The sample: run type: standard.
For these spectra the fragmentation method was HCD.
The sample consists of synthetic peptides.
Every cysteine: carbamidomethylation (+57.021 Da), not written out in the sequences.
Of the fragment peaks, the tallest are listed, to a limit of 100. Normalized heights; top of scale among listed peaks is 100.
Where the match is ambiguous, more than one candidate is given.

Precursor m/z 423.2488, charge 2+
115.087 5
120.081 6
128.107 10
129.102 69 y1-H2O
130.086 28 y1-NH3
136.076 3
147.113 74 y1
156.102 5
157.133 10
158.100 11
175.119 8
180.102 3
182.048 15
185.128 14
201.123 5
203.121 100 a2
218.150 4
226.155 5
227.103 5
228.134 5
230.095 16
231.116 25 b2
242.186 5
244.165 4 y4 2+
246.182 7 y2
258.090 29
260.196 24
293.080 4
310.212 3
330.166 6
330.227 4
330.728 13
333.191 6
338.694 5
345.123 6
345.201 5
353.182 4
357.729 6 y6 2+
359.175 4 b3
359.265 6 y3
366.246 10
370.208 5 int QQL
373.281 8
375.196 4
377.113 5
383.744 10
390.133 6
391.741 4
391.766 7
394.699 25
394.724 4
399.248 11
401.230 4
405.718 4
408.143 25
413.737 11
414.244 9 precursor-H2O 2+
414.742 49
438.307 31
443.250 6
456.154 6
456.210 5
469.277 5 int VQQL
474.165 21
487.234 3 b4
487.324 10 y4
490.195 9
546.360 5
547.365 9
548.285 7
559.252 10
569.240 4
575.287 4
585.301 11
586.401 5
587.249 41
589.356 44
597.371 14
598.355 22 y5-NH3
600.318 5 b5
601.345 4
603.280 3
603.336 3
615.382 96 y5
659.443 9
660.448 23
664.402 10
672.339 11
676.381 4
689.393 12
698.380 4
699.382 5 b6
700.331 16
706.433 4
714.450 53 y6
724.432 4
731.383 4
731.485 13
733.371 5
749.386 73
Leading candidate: MVQQLVK (very strong, 99%)
Formula: C37H68N10O10S; Order taken from the database: none